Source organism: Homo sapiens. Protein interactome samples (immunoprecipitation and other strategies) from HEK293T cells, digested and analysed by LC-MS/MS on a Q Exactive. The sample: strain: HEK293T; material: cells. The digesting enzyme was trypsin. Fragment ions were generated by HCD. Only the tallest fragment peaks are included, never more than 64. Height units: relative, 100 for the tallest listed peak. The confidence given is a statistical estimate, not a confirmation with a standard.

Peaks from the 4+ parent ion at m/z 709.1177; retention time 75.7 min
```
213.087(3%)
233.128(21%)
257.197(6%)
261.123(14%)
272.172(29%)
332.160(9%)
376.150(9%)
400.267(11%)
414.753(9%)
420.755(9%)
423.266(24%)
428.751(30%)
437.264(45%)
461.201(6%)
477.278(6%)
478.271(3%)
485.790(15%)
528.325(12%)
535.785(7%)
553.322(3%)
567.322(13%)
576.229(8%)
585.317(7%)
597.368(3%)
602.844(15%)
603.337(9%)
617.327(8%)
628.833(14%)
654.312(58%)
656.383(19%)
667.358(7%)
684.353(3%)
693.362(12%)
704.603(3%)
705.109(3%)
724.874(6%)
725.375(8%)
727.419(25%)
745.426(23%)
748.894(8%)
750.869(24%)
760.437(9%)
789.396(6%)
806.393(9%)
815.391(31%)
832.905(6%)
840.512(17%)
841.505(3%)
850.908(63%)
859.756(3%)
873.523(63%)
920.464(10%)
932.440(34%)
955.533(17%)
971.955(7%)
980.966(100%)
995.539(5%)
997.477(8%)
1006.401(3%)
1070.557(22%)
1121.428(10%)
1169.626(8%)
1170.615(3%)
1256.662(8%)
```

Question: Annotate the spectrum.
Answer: 272.172 [y2 +PR]; 400.267 [y3 +K]; 528.325 [y4 +Q]; 656.383 [y5 +Q]; 727.419 [y6 +A]; 840.512 [y7 +L]; 420.755 [y7(2+)]; 955.533 [y8 +D]; 478.271 [y8(2+)]; 1070.557 [y9 +D]; 535.785 [y9(2+)]; 1169.626 [y10 +V]; 585.317 [y10(2+)]; 1256.662 [y11 +S]; 628.833 [y11(2+)]; 693.362 [y12(2+) +E]; 750.869 [y13(2+) +D]; 815.391 [y14(2+) +E]; 850.908 [y15(2+) +A]; 932.440 [y16(2+) +Y]; 980.966 [y17(2+) +P]; 654.312 [y17(3+)]; 859.756 [y22(3+)]; 257.197 [b2 +KK]; 597.368 [b5 +KPD]; 760.437 [b6 +Y]; 873.523 [b7 +L]; 437.264 [b7(2+)]; 485.790 [b8(2+) +P]; 567.322 [b9(2+) +Y]; 602.844 [b10(2+) +A]; 667.358 [b11(2+) +E]; 724.874 [b12(2+) +D]; 789.396 [b13(2+) +E]; 832.905 [b14(2+) +S]; 997.477 [b17(2+) +VDD]; 684.353 [y12-18(2+)]; 971.955 [y17-18(2+)]; 428.751 [b7-17(2+)]; 477.278 [b8-17(2+)]; 213.087 [internal-PD]; 233.128 [internal-PY-28]; 261.123 [internal-PY]; 332.160 [internal-PYA]; 376.150 [internal-PDY]; 461.201 [internal-PYAE]; 576.229 [internal-PYAED]; 725.375 [b12(2+) iso1]

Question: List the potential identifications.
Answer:
#1 KKKPDYLPYAEDESVDDLAQQKPR	99%

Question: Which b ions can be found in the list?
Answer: b2, b5, b6, b7, b8, b9, b10, b11, b12, b13, b14 and b17.

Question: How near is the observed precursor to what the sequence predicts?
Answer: The calculated value is m/z 709.1146, and the resulting error is +4.3 ppm.

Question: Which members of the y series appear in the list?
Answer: y2, y3, y4, y5, y6, y7, y8, y9, y10, y11, y12, y13, y14, y15, y16, y17 and y22.